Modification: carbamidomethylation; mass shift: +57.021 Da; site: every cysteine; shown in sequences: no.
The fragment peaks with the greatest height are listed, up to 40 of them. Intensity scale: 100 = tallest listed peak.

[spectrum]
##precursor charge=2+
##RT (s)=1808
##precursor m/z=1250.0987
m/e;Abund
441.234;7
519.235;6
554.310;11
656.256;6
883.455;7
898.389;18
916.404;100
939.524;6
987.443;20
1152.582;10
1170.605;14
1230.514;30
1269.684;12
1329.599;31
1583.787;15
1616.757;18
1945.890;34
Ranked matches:
#1 IPTELNSQSTVVNEAPGNEEENK (confidence 0.90)
Modified residues: none
Calculated monoisotopic mass: 2498.1773 Da
Precursor error: +2.2 ppm
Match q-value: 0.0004
Residues the ladder does not order: I1-E4, N6-Q8, S9-V11, N13-E14, P16-E19, E20-K23
Fragment assignments:
- b4, 441.23
- y4, 519.24
- b5, 554.31
- PGNEEE internal, 656.26
- b8, 883.46
- y8-H2O, 898.39
- y8, 916.40
- y9, 987.44
- b11-H2O, 1152.58
- b11, 1170.61
- y11, 1230.51
- b12, 1269.68
- y12, 1329.60
- b15, 1583.79
- y15, 1616.76
- y18, 1945.89

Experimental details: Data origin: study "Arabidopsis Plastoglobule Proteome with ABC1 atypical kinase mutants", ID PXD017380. Origin (species): Arabidopsis thaliana. Sample conditions: strain: Col-0; time: 2.5 weeks growth; medium: soil, 16 hour photoperiod. The digest was prepared with trypsin. Instrument: Q Exactive.